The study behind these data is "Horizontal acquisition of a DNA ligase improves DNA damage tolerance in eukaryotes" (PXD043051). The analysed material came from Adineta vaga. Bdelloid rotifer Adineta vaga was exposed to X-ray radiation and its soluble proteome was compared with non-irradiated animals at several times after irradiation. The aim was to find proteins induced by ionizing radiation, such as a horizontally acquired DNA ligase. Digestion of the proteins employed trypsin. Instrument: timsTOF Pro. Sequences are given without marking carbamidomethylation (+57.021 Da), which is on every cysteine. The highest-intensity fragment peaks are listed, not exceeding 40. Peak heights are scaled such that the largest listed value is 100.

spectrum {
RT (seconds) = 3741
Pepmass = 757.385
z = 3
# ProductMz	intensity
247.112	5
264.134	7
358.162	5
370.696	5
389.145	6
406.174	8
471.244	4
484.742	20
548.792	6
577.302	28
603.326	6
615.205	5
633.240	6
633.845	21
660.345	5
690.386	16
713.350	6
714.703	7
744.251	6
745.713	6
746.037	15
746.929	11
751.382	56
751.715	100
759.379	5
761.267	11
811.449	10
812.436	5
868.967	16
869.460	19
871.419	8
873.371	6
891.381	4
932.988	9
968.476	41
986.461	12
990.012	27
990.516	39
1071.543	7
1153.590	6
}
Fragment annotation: y(4) 603.326 | y(5)++ 370.696 | y(6) 871.419 | y(7) 968.476 | y(7)++ 484.742 | y(8)++ 548.792 | y(9) 1153.590 | y(9)++ 577.302 | y(10)++ 633.845 | y(11)++ 690.386 | y(12)++ 746.929 | y(13)++ 811.449 | y(14)++ 868.967 | y(15)++ 932.988 | y(16)++ 990.012 | y(16)+++ 660.345 | y(17)++ 1071.543 | y(17)+++ 714.703 | b(3) 406.174 | b(7) 891.381 | b(3)-NH3 389.145 | b(6)-NH3 761.267 | b(7)-H2O 873.371 | b(8)-H2O 986.461 | a(2) 264.134 | precursor-H2O+++ 751.382 | precursor-NH3+++ 751.715 | int. DEI 358.162 | int. DEII 471.244 | y(16)++ M+1 990.516
Proposed peptides:
1. QYNQDEIILGKPMHEWLR (confidence 0.99)
Modified residues: none
Molecular formula: C102H156N28O29S
Explained intensity: 87%
Backbone bonds with an ion: 14 of 17
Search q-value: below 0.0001
Observed mass: 2269.133 Da
Stretches of unproven order: E15-R18